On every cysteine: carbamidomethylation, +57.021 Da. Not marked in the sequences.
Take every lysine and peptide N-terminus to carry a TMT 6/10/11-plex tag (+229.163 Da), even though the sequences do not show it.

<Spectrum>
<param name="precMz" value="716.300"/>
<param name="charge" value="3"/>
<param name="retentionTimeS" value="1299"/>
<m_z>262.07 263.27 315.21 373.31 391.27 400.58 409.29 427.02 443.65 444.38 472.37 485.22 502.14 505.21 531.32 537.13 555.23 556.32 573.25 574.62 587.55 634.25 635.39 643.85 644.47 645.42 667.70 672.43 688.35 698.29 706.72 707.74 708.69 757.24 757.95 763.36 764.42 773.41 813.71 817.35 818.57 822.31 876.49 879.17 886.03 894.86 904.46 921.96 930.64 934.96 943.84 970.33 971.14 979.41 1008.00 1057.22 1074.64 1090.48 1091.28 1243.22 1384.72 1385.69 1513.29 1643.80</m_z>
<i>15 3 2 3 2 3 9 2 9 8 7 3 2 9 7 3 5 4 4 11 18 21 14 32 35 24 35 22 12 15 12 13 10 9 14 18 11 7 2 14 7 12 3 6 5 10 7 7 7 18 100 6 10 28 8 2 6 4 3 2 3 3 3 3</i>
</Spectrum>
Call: TAENATS[Phospho]GETLEENEAGD
Confidence: 60%
Not ruled out: TAENATSGET[Phospho]LEENEAGD [35%]
Too few site-determining ions to place the modification firmly.
From protein: Proliferation-associated protein 2G4 (PA2G4, Q9UQ80)
Location: 377-394
Protein's organism: Homo sapiens
Matched peaks for the first candidate: 262.07 y3, 391.27 y4, 409.29 b6++, 505.21 y5, 531.32 b3, 587.55 b10-H3PO4++, 634.25 y6, 643.85 b11-H3PO4++, 688.35 a5, 698.29 b5-H2O, 757.24 b12++, 763.36 y7, 764.42 y7 iso1, 817.35 b6, 822.31 b13++, 876.49 y8, 879.17 b14++, 894.86 b15-H3PO4++, 943.84 b15++, 979.41 b16++, 1384.72 b11, 1385.69 b11 iso1

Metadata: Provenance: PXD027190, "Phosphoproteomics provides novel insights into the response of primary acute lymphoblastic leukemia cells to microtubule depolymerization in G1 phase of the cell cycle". In terms of species, the sample is from Homo sapiens. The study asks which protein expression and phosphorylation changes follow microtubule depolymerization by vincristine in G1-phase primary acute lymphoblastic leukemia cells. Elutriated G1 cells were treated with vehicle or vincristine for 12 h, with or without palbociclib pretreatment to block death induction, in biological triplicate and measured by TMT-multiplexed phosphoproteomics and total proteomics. Sample details: strain: ALL-5 primary acute lymphoblastic leukemia cells; material: cells (G1 phase, elutriated); health: acute lymphoblastic leukemia; medium: Iscove's Modified Dulbecco's Medium with supplements; extract: phosphopeptide enriched (TiO2 and Fe-NTA). Protease used: trypsin. Instrument for these spectra: Orbitrap Fusion Lumos. MS2 resolution: low (0.5 m/z tolerance).